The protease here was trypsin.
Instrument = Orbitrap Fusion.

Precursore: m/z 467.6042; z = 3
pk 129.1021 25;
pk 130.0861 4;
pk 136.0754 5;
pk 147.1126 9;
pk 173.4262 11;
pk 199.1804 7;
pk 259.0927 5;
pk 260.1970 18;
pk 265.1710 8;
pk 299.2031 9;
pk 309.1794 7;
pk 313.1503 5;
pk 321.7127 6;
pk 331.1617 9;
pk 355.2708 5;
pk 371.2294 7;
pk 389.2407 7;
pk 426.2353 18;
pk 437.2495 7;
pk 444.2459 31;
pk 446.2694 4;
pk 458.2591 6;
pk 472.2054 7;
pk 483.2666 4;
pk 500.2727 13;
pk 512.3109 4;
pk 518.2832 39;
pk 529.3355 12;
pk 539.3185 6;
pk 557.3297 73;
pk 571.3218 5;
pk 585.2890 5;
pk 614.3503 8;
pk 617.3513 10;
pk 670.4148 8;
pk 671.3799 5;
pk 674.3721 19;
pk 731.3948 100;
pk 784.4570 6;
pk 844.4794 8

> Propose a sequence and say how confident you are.
SDKLLIGGVEELK
Probability: 0.99
Also possible: -

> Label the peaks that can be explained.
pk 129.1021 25 [y1-H2O];
pk 130.0861 4 [y1-NH3];
pk 136.0754 5 [unknown];
pk 147.1126 9 [y1];
pk 173.4262 11 [unknown];
pk 199.1804 7 [unknown];
pk 259.0927 5 [int(EE)];
pk 260.1970 18 [y2];
pk 265.1710 8 [unknown];
pk 299.2031 9 [unknown];
pk 309.1794 7 [y5 2+];
pk 313.1503 5 [b3-H2O];
pk 321.7127 6 [unknown];
pk 331.1617 9 [b3];
pk 355.2708 5 [int(KLL)];
pk 371.2294 7 [y3-H2O];
pk 389.2407 7 [y3];
pk 426.2353 18 [b4-H2O];
pk 437.2495 7 [unknown];
pk 444.2459 31 [b4];
pk 446.2694 4 [unknown];
pk 458.2591 6 [unknown];
pk 472.2054 7 [unknown];
pk 483.2666 4 [unknown];
pk 500.2727 13 [y4-H2O];
pk 512.3109 4 [unknown];
pk 518.2832 39 [y4];
pk 529.3355 12 [a5];
pk 539.3185 6 [b5-H2O];
pk 557.3297 73 [b5];
pk 571.3218 5 [unknown];
pk 585.2890 5 [unknown];
pk 614.3503 8 [unknown];
pk 617.3513 10 [y5];
pk 670.4148 8 [b6];
pk 671.3799 5 [unknown];
pk 674.3721 19 [y6];
pk 731.3948 100 [y7];
pk 784.4570 6 [b8];
pk 844.4794 8 [y8]

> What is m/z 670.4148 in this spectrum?
Identity of m/z 670.4148: b6 - the first 6 residues (SDKLLI), charge 1+.

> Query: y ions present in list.
y1, y2, y3, y4, y5, y6, y7 and y8.

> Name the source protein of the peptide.
Uroporphyrinogen decarboxylase (ABID13_002836, A0A3E2VSA2, Enterocloster citroniae), residues 267 to 279 (shared; other genes: 1).